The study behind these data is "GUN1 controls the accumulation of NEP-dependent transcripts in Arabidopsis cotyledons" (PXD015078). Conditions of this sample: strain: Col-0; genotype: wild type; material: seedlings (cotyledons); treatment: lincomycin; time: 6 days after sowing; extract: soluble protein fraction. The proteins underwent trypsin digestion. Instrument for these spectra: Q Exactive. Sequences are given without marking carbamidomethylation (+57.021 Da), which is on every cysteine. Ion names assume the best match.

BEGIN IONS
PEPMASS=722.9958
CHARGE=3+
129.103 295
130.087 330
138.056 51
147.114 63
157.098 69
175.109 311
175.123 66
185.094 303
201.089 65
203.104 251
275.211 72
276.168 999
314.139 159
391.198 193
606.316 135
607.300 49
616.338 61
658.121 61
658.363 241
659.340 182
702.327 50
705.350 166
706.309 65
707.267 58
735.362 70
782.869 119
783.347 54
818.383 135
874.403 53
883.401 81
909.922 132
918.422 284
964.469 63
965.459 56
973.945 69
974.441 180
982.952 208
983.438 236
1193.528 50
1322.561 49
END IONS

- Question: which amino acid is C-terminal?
  Lysine, K.

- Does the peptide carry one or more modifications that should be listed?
  No, none.

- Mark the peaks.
  y1-H2O at 129.103, y1-NH3 at 130.087, y1 at 147.114, a2 at 175.109, b2-H2O at 185.094, internal EA at 201.089, b2 at 203.104, y2 at 275.211, b3-H2O at 314.139, y5 at 606.316, y6 at 735.362, y13++ at 782.869, y14++ at 818.383, y15-NH3++ at 874.403, y16-NH3++ at 909.922, y16++ at 918.422, y8 at 964.469, y17-H2O++ at 973.945, b9 at 974.441, y17++ at 982.952, y10 at 1193.528, y11 at 1322.561

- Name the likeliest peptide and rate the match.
  TTEAEANKENDTQESDEKK (confidence 99%)

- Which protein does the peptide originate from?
  Methyl-CpG-binding domain-containing protein 10 (MBD10, Q9XI36), residues 309 to 327 (shared; other genes: 2).

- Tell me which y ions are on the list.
  y1, y2, y5, y6, y8, y10, y11, y13, y14, y16 and y17.

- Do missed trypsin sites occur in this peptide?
  2, C-terminal to K8 and K18.

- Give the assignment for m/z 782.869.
  m/z 782.869 is y13++: the last 13 residues (NKENDTQESDEKK), charge 2+.